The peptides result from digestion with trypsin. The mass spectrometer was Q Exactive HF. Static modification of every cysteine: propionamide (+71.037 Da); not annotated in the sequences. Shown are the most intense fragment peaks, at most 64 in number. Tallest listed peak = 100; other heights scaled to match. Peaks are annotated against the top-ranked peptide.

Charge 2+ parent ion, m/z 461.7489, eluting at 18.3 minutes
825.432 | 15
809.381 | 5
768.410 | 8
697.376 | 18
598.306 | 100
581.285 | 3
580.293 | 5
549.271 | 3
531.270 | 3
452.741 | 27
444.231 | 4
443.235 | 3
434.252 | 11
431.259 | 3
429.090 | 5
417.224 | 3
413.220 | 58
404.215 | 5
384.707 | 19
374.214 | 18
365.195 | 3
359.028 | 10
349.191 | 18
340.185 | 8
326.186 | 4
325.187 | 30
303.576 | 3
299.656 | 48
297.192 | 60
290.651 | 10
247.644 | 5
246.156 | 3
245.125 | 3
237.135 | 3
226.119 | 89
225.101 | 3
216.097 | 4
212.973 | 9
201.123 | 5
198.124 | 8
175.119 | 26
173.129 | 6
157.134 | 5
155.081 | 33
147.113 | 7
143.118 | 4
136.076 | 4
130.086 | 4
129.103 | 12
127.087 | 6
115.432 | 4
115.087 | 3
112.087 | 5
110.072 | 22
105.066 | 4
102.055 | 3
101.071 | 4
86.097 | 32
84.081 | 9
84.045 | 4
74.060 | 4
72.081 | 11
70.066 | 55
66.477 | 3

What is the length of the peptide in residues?
10 amino acid residues.

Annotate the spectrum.
175.119 y1 | 246.156 y2 | 374.214 y4 | 598.306 y6 | 299.656 y6++ | 697.376 y7 | 349.191 y7++ | 768.410 y8 | 384.707 y8++ | 825.432 y9 | 413.220 y9++ | 155.081 b2 | 226.119 b3 | 325.187 b4 | 443.235 y5-H2O | 580.293 y6-H2O | 290.651 y6-H2O++ | 340.185 y7-H2O++ | 404.215 y9-H2O++ | 444.231 b5-H2O | 531.270 b6-H2O | 127.087 a2 | 198.124 a3 | 297.192 a4 | 452.741 p-H2O++ | 216.097 internal-SGA | 237.135 internal-VH | 365.195 internal-GAVH | 70.066 imm P | 72.081 imm V | 110.072 imm H | 112.087 imm R-NH3

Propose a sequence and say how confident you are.
1) PGAVHSGAAR | 0.99

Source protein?
Peroxisomal trans-2-enoyl-CoA reductase (PECR, A0AAA9TYP4), residues 168 to 177.